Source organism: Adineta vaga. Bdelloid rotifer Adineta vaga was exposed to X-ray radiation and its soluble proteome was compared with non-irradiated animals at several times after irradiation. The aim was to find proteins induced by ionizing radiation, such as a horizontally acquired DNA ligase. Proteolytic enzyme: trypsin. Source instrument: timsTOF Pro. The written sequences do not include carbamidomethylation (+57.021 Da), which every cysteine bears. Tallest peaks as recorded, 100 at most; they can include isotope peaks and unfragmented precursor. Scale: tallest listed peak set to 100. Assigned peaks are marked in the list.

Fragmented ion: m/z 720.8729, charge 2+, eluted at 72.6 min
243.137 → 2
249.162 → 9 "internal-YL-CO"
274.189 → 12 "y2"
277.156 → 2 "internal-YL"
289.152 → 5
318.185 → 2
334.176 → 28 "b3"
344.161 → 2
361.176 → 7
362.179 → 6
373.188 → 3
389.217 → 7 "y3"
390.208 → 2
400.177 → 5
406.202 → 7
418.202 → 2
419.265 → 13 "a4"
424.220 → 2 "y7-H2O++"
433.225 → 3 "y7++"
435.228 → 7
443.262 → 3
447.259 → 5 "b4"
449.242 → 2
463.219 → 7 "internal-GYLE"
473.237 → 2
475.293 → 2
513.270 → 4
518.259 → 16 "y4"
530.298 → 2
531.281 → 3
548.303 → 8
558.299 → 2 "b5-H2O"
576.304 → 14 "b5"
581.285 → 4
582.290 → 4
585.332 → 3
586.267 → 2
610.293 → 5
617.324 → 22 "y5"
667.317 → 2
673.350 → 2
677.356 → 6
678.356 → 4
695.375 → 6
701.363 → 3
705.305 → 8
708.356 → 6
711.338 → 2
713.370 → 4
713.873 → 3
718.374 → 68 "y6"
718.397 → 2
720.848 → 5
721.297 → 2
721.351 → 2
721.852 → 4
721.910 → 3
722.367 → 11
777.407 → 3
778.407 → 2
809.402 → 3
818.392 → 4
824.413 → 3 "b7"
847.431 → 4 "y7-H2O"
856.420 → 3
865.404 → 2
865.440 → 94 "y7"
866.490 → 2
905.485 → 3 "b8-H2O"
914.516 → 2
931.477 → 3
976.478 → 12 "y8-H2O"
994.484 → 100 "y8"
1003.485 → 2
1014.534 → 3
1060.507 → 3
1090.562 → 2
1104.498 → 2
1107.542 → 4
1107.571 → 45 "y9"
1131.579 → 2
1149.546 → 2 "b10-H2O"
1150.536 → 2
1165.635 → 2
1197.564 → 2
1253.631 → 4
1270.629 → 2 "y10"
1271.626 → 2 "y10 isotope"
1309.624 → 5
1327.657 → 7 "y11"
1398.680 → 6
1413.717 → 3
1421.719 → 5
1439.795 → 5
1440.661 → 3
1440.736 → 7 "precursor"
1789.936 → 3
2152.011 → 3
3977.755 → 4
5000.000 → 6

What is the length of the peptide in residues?
Its length is 12 residues.

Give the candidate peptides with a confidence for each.
LGYLEFTVEDVR 99%

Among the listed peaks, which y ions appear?
y2, y3, y4, y5, y6, y7, y8, y9, y10 and y11.

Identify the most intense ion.
Peak m/z 994.484 -> y8: the last 8 residues (EFTVEDVR), charge 1+.